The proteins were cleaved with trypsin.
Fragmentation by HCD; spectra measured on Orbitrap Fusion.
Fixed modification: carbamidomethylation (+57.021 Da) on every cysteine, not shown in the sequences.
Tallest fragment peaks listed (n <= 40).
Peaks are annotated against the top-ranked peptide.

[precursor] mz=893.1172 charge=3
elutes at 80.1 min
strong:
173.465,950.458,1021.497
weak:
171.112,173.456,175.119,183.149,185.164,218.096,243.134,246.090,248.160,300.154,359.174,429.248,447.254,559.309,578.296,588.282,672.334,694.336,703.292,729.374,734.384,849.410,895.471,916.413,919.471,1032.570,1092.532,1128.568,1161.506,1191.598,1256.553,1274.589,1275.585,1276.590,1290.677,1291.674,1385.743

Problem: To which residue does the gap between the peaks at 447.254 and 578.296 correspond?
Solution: Between the peaks lies a gap of 131.042, matching methionine (M), for which the residue mass is 131.040.

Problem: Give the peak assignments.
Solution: 248.160 = y(2), 447.254 = y(4), 578.296 = y(5), 734.384 = y(7), 849.410 = y(8), 950.458 = y(9), 1021.497 = y(10), 1092.532 = y(11), 1191.598 = y(12), 1290.677 = y(13), 246.090 = b(2), 359.174 = b(3), 588.282 = b(6), 1161.506 = b(12), 1274.589 = b(13), 429.248 = y(4)-H2O, 1385.743 = y(14)-H2O, 218.096 = a(2), 171.112 = internal VA, 1275.585 = b(13) 13C, 1276.590 = b(13) 13C2, 1291.674 = y(13) 13C

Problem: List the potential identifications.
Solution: NMITGAAQMDGAILVVAATDGVMAQTK (firm)

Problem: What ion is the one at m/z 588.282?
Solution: m/z 588.282 is due to b(6), that is, the first 6 residues (NMITGA), charge 1+.

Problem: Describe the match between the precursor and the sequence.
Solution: Computed m/z 893.1168, giving +0.5 ppm error.